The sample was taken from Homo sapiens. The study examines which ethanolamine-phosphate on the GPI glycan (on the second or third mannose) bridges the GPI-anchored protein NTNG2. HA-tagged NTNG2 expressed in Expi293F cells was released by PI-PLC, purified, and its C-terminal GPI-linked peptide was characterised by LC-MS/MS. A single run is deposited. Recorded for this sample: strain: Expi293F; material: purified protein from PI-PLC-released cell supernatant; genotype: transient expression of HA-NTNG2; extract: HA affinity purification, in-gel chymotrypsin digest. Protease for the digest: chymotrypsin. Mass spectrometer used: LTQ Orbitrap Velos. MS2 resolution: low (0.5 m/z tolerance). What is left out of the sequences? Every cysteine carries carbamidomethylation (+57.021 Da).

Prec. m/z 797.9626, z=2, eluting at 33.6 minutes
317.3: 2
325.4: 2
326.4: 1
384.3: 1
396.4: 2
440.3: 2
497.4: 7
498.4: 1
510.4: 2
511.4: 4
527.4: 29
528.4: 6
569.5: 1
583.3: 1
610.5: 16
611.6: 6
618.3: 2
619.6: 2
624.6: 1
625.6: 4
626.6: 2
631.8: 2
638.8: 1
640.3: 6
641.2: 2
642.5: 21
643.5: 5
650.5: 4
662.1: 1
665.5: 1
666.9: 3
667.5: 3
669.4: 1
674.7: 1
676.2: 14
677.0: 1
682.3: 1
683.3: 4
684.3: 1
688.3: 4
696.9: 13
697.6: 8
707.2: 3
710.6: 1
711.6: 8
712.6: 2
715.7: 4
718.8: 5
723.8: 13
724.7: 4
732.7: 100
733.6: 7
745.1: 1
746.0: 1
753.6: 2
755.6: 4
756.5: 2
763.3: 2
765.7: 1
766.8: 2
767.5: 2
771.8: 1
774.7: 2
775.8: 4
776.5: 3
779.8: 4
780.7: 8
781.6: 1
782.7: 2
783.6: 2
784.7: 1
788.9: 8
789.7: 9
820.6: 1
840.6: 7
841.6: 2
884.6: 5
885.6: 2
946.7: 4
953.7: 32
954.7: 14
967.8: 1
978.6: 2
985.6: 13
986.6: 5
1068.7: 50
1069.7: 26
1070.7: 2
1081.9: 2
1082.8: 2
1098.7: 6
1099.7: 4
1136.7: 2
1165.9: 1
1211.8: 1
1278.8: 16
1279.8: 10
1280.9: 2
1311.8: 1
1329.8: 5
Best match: GARVIITEIDPINAL
Probability correct: 99%
Mods: none; Chemical formula: C71H123N19O22; Matched intensity: 68%; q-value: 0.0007; Order taken from the database: G1-I5, P11-I12
Ion assignments: 317.3: y3; 497.4: b5; 498.4: b5 iso1; 510.4: y5-17; 527.4: y5; 528.4: y5 iso1; 610.5: b6; 611.6: b6 iso1; 642.5: y6; 643.5: y6 iso1; 696.9: b13^2; 711.6: b7; 712.6: b7 iso1; 732.7: b14^2; 755.6: y7; 756.5: y7 iso1; 788.9: p-18^2; 840.6: b8; 841.6: b8 iso1; 884.6: y8; 885.6: y8 iso1; 953.7: b9; 954.7: b9 iso1; 985.6: y9; 986.6: y9 iso1; 1068.7: b10; 1069.7: b10 iso1; 1098.7: y10; 1099.7: y10 iso1; 1278.8: b12; 1279.8: b12 iso1